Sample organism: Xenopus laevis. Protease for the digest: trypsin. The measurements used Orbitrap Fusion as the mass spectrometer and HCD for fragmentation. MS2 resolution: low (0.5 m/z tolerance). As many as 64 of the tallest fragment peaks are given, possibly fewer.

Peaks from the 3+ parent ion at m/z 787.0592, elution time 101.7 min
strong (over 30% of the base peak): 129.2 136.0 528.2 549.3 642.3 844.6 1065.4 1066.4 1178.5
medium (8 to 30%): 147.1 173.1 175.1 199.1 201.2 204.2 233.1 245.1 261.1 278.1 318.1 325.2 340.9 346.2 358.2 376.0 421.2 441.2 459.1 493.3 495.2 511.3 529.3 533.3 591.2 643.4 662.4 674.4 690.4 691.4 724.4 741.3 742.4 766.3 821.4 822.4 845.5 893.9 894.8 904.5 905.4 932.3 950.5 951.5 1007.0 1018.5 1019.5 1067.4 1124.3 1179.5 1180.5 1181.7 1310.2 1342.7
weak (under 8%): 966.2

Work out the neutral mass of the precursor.
2358.156 Da, from (m/z − 1.00728) × 3.

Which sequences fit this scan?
{"KIFSDVMEDLYNYVNPLNGK": "99%"}

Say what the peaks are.
129.2: y1-H2O, 136.0: immonium Y, 147.1: y1, 204.2: y2, 318.1: y3, 528.2: y5, 529.3: y5 13C, 533.3: b9(2+), 591.2: b5 or y10(2+), 642.3: y6, 643.4: y6 13C, 662.4: b11-H2O(2+) or a6, 690.4: b6, 741.3: y7, 821.4: b7, 904.5: y8, 932.3: b8-H2O, 950.5: b8, 1018.5: y9, 1019.5: y9 13C, 1065.4: b9, 1178.5: b10, 1179.5: b10 13C

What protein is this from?
Ribonucleoside-diphosphate reductase (rrm1.S, A0A8J1MGU0), residues 92 to 111; number of other genes with the same peptide: 1.

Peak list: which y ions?
y1, y2, y3, y5, y6, y7, y8 and y9.

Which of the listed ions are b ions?
b6, b7, b8, b9 and b10.